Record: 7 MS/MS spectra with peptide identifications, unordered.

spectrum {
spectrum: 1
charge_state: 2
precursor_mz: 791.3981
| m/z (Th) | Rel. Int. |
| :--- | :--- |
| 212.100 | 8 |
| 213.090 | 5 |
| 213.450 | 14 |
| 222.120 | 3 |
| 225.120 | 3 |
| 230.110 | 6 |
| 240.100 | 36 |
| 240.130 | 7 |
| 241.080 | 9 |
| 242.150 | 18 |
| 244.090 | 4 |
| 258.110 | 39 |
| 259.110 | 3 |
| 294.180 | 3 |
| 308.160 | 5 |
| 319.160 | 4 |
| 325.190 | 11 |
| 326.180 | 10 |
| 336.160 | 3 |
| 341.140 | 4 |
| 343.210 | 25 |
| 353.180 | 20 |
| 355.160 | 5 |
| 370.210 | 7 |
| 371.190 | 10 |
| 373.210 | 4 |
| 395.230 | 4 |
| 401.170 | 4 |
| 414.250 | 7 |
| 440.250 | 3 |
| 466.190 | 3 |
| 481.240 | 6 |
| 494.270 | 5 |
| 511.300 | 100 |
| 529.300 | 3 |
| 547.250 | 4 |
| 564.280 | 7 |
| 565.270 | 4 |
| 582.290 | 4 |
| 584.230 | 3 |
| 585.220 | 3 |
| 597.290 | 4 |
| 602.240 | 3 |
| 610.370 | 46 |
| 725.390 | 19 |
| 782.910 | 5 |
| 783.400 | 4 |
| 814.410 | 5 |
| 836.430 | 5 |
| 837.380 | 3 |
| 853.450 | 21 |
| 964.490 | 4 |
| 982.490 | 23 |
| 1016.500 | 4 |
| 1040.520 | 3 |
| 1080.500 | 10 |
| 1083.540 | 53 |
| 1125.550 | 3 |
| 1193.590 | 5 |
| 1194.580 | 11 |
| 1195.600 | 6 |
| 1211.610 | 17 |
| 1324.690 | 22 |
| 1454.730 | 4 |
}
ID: EQLQTEQDVPAPAR
Estimated probability: 0.99
Chemical formula: C66H108N20O25 | Theoretical neutral mass: 1580.7794 Da | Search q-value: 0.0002 | Neutral mass: 1580.782 Da
Annotated peaks: 230.11: a2; 240.10: b2-H2O; 241.08: b2-NH3; 242.15: internal QL; 258.11: b2; 326.18: y3-NH3; 343.21: y3; 353.18: b3-H2O; 370.21: internal QLQ; 371.19: b3; 414.25: y4; 481.24: b4-H2O; 494.27: y5-NH3; 511.30: y5; 582.29: b5-H2O; 597.29: y11-H2O++; 610.37: y6; 725.39: y7; 836.43: y8-NH3; 853.45: y8; 964.49: y9-H2O; 982.49: y9; 1083.54: y10; 1193.59: y11-H2O; 1194.58: y11-NH3; 1211.61: y11; 1324.69: y12

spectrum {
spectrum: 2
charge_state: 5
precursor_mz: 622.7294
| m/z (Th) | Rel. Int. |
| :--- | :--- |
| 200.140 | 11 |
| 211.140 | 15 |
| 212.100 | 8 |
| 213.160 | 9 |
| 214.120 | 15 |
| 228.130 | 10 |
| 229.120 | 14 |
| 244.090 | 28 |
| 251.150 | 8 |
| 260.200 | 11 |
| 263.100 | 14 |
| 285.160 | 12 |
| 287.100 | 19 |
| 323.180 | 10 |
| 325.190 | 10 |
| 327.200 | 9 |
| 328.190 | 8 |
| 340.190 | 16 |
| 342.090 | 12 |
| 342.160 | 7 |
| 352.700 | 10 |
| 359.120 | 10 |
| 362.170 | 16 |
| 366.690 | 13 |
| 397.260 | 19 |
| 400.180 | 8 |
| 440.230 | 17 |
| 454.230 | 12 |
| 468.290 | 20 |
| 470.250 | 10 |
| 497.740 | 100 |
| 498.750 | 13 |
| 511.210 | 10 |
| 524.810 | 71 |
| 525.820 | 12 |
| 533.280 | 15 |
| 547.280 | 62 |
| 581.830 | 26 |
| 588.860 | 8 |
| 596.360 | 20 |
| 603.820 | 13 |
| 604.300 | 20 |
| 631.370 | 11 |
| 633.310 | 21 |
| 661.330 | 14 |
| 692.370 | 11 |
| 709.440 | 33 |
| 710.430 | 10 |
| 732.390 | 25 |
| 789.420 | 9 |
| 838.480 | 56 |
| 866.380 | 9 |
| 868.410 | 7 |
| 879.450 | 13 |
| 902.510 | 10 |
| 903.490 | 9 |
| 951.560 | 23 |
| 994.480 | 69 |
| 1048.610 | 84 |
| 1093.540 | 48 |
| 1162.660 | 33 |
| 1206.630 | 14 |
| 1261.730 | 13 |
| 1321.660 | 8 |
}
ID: KGHFYVFDVLDQDGNIVNPLEIQAHLK
Estimated probability: 0.99
Chemical formula: C143H217N37O41 | Theoretical neutral mass: 3108.6033 Da | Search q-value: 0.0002 | Source protein: Carnitine O-palmitoyltransferase 2, mitochondrial (Cpt2, P18886) | Residues: 248-274 | Neutral mass: 3108.611 Da
Annotated peaks: 213.16: internal VL; 214.12: internal VN; 229.12: internal LD; 251.15: internal HL; 260.20: y2; 287.10: internal DGN; 323.18: b3; 325.19: internal NPL; 328.19: internal DVL; 340.19: internal PLE; 359.12: internal DQD; 362.17: internal VFD; 366.69: b6++; 397.26: y3; 400.18: internal DGNI; 440.23: b7++; 454.23: internal NPLE; 468.29: y4; 470.25: b4; 497.74: b8++; 524.81: y9++; 547.28: b9++; 581.83: y10++; 596.36: y5; 603.82: b10++; 631.37: y11++; 633.31: b5; 661.33: b11++; 709.44: y6; 732.39: b6; 838.48: y7; 868.41: b15++; 879.45: b7; 951.56: y8; 994.48: b8; 1048.61: y9; 1093.54: b9; 1162.66: y10; 1206.63: b10; 1261.73: y11; 1321.66: b11

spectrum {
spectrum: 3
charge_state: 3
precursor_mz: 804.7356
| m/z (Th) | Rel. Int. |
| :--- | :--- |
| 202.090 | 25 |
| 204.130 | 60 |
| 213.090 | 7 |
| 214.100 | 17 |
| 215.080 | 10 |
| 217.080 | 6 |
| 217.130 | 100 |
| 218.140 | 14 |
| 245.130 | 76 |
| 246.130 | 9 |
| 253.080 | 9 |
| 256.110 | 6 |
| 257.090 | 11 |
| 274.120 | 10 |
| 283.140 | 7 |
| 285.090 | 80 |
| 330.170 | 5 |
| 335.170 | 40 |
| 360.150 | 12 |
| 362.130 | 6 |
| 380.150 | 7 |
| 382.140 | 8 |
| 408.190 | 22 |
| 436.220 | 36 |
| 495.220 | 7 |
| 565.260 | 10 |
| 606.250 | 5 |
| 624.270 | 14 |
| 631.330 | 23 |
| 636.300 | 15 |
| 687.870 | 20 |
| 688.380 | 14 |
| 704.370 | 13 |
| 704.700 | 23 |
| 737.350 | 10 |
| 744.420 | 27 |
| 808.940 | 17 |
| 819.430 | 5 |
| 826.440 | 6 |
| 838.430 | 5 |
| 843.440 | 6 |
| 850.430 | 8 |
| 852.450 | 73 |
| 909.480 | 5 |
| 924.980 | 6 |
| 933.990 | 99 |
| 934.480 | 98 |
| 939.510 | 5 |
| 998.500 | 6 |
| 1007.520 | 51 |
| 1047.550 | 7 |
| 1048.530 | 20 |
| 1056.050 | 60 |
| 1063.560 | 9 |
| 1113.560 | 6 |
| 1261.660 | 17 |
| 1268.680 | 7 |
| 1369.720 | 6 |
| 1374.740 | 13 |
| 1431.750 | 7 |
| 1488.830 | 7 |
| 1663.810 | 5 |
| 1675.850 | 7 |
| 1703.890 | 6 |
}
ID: WDPFYSEILGRPTTLAETMGK
Estimated probability: 0.99
Chemical formula: C110H166N26O33S | Theoretical neutral mass: 2411.1831 Da | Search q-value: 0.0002 | Neutral mass: 2411.185 Da
Annotated peaks: 217.08: internal SE; 245.13: internal PF; 274.12: a2; 283.14: y5++; 335.17: y3; 408.19: internal PFY; 436.22: y4; 495.22: internal PFYS; 565.26: y5; 631.33: y12++; 636.30: y6; 687.87: y13++; 704.37: y19+++; 704.70: y19+++ M+1; 737.35: internal PFYSEI; 744.42: y14++; 808.94: y15++; 843.44: y16-H2O++; 850.43: y8; 852.45: y16++; 924.98: y17-H2O++; 933.99: y17++; 998.50: y18-H2O++; 1007.52: y18++; 1047.55: y19-NH3++; 1048.53: y10; 1056.05: y19++; 1113.56: y20++; 1261.66: y12; 1374.74: y13; 1663.81: b14; 1703.89: y16

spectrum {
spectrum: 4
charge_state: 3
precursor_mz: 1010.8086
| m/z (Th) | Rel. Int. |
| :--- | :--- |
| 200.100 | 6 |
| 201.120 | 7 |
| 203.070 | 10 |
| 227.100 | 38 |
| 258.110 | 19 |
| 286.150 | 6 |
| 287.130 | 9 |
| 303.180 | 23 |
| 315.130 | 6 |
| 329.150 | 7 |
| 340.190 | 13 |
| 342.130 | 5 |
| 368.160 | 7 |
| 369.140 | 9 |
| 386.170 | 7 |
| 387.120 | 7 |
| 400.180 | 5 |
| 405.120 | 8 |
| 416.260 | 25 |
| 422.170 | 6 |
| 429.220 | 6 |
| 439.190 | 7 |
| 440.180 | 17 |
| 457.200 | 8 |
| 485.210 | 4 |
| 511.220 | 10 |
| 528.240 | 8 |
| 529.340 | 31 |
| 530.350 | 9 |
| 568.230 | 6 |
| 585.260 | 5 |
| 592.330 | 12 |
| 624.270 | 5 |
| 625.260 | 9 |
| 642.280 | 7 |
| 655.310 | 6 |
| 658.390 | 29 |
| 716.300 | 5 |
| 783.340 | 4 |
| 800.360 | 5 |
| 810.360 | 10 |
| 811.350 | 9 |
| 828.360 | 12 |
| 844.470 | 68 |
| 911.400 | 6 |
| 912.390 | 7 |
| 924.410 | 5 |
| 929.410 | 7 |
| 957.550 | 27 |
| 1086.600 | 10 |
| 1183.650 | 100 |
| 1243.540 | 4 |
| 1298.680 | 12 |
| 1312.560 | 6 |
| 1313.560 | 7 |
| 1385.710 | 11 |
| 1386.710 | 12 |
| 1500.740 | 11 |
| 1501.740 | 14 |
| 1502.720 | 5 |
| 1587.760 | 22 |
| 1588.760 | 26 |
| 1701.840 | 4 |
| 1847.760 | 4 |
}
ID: QAGEAAGGWTGQESLSDSDPEIWELLQR
Estimated probability: 0.99
Chemical formula: C130H196N36O48 | Theoretical neutral mass: 3029.4003 Da | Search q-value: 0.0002 | Source protein: Serine hydroxymethyltransferase (Shmt2, A6HQW0) | Residues: 35-62 | Neutral mass: 3029.404 Da
Annotated peaks: 200.10: b2; 227.10: internal PE; 258.11: internal QE; 286.15: y2-NH3; 303.18: y2; 315.13: internal GQE; 342.13: internal DPE; 368.16: b4-H2O; 369.14: b4-NH3; 386.17: b4; 416.26: y3; 439.19: b5-H2O; 440.18: b5-NH3; 457.20: b5; 511.22: b6-NH3; 528.24: b6; 529.34: y4; 568.23: b7-NH3; 585.26: b7; 592.33: y9++; 624.27: b8-H2O; 625.26: b8-NH3; 642.28: b8; 655.31: internal PEIWE; 658.39: y5; 810.36: b9-H2O; 811.35: b9-NH3; 828.36: b9; 844.47: y6; 911.40: b10-H2O; 912.39: b10-NH3; 929.41: b10; 957.55: y7; 1086.60: y8; 1183.65: y9; 1243.54: b13; 1298.68: y10; 1312.56: b14-H2O; 1313.56: b14-NH3; 1385.71: y11; 1386.71: y11 M+1; 1500.74: y12; 1501.74: y12 M+1; 1587.76: y13; 1588.76: y13 M+1; 1847.76: b19

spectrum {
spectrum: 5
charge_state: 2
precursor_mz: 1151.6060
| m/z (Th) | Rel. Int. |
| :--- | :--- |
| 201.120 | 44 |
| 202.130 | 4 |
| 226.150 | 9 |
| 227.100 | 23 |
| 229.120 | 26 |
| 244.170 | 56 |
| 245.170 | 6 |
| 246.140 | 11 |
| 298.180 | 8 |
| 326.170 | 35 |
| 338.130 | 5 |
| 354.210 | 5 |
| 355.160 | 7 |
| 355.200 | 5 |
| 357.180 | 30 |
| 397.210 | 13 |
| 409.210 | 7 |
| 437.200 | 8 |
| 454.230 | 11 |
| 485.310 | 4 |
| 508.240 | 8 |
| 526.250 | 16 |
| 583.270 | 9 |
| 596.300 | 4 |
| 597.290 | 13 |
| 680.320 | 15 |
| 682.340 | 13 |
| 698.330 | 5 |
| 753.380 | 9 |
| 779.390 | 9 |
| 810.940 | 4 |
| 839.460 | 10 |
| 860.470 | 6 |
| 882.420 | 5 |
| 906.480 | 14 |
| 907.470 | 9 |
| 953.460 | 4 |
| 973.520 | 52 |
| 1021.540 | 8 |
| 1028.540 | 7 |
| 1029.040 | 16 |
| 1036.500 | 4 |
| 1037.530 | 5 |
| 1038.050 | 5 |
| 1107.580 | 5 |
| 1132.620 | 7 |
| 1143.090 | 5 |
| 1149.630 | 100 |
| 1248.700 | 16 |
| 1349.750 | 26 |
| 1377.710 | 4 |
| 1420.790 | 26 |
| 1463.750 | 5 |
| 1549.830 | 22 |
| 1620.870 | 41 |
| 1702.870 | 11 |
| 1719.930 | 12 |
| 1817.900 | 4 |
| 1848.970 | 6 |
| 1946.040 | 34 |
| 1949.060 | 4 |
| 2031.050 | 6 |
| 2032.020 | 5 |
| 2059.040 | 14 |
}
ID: DIQPEVAEATVPGRPGAELQPK
Estimated probability: 0.99
Chemical formula: C100H164N28O34 | Theoretical neutral mass: 2301.1965 Da | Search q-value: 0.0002 | Source protein: Mitochondrial proton/calcium exchanger protein (Letm1, Q5XIN6) | Residues: 492-513 | Neutral mass: 2301.197 Da
Annotated peaks: 201.12: a2; 229.12: b2; 244.17: y2; 326.17: internal PEV; 355.16: internal QPE; 355.20: y3-NH3; 357.18: b3; 397.21: internal PEVA; 437.20: b4-NH3; 454.23: b4; 485.31: y4; 526.25: internal PEVAE; 583.27: b5; 596.30: internal PGAELQ; 597.29: internal PEVAEA; 682.34: b6; 753.38: b7; 810.94: y16++; 839.46: y8; 860.47: y17++; 882.42: b8; 953.46: b9; 973.52: y19++; 1028.54: y20-H2O++; 1029.04: y20-NH3++; 1036.50: b10-H2O; 1037.53: y20++; 1132.62: y11-NH3; 1143.09: precursor-NH3++; 1149.63: y11; 1248.70: y12; 1349.75: y13; 1420.79: y14; 1463.75: b14; 1549.83: y15; 1620.87: y16; 1719.93: y17; 1817.90: b18; 1848.97: y18; 1946.04: y19; 2031.05: a20; 2059.04: b20

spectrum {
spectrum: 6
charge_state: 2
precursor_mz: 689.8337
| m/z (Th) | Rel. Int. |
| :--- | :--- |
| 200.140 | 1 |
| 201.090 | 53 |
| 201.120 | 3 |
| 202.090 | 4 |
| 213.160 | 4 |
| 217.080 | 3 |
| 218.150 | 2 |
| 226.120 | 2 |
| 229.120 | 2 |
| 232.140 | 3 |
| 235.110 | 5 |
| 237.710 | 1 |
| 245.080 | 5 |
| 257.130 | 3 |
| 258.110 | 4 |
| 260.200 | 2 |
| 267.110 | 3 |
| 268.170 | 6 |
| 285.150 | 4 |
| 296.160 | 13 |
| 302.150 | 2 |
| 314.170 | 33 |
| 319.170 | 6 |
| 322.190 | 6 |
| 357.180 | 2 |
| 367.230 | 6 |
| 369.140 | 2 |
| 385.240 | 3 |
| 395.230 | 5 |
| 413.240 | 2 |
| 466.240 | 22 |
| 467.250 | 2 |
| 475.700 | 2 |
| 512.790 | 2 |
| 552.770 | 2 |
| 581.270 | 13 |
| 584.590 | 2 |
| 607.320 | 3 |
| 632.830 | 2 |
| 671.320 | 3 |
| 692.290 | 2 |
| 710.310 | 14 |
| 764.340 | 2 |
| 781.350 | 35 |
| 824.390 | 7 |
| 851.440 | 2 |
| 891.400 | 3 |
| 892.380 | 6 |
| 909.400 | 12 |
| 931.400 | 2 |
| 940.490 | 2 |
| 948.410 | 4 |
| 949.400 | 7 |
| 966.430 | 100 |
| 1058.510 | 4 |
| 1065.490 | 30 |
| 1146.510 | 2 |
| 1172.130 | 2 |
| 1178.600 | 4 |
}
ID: EALVGQAEDFSGR
Estimated probability: 0.99
Chemical formula: C58H91N17O22 | Theoretical neutral mass: 1377.6525 Da | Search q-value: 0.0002 | Neutral mass: 1377.653 Da
Annotated peaks: 201.09: b2; 213.16: internal LV; 232.14: y2; 296.16: b3-H2O; 302.15: y3-NH3; 314.17: b3; 319.17: y3; 395.23: b4-H2O; 413.24: b4; 466.24: y4; 581.27: y5; 692.29: y6-H2O; 710.31: y6; 781.35: y7; 891.40: y8-H2O; 892.38: y8-NH3; 909.40: y8; 948.41: y9-H2O; 949.40: y9-NH3; 966.43: y9; 1065.49: y10; 1178.60: y11

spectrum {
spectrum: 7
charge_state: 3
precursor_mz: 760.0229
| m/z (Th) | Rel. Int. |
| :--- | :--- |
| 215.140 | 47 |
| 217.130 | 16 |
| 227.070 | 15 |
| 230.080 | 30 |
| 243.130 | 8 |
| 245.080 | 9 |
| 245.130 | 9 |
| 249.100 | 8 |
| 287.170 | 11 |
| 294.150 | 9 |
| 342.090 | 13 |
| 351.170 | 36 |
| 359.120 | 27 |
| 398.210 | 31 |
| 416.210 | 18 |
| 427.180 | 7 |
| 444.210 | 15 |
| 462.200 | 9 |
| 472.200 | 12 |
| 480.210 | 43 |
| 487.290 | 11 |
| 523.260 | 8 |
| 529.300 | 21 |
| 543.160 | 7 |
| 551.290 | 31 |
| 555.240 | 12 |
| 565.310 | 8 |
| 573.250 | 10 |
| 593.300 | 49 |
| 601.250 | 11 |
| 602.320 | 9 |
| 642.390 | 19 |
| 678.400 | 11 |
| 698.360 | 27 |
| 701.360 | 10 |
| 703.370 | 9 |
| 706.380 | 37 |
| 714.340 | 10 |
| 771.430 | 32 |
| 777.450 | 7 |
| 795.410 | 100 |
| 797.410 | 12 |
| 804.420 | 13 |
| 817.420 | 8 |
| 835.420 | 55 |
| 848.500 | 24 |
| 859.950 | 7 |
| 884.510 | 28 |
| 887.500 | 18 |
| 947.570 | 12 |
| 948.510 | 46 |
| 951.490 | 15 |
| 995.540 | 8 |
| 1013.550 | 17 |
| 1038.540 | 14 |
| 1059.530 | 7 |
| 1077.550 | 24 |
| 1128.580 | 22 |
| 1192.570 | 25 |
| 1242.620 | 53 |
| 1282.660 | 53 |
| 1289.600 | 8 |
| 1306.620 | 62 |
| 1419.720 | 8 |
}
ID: EDDNSGIQHPFGSVPFGYGVR
Estimated probability: 0.90
Chemical formula: C101H144N28O33 | Theoretical neutral mass: 2277.0451 Da | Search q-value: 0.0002 | Neutral mass: 2277.047 Da
Annotated peaks: 227.07: b2-H2O; 245.08: b2; 342.09: b3-H2O; 398.21: y7++; 543.16: b5-H2O; 551.29: y5; 593.30: y11++; 698.36: y6; 701.36: y13-H2O++; 795.41: y7; 1038.54: y10; 1282.66: y12; 1419.72: y13

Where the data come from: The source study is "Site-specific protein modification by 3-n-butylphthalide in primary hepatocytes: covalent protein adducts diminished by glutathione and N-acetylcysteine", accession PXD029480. The sample comes from Rattus norvegicus. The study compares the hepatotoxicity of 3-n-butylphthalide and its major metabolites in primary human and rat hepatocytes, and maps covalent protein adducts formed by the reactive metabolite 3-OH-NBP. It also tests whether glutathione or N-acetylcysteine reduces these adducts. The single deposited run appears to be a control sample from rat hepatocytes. Digestion enzyme: trypsin. The measurements were made on Q Exactive HF-X.